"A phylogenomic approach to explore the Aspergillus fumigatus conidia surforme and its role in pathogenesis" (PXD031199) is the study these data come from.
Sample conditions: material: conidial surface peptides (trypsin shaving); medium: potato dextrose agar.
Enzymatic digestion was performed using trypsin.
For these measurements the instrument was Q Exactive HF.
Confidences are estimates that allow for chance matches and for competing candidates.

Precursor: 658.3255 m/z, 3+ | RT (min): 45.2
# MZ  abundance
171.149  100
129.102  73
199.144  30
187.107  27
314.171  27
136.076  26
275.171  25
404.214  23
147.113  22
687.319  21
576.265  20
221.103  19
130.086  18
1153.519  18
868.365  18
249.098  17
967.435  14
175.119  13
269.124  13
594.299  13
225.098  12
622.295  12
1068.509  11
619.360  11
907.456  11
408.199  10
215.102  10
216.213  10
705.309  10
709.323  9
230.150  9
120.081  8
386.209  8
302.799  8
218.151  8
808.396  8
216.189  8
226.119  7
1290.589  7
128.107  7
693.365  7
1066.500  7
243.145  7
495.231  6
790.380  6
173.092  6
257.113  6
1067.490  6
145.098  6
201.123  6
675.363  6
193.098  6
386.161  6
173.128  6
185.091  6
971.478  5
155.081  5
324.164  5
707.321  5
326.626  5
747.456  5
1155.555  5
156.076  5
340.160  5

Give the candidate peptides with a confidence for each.
VVDVGGGVHSVVYEGDEGAK
How sure: near certain

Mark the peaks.
147.113 (y1), 218.151 (y2), 275.171 (y3), 404.214 (y4), 576.265 (y6), 705.309 (y7), 868.365 (y8), 967.435 (y9), 1066.500 (y10), 1153.519 (y11), 1290.589 (y12), 199.144 (b2), 314.171 (b3), 907.456 (b10), 129.102 (y1-H2O), 130.086 (y1-NH3), 201.123 (y2-NH3), 386.209 (y4-H2O), 171.149 (a2), 187.107 (int SV), 215.102 (int VD), 225.098 (int HS), 324.164 (int VHS), 136.076 (imm Y)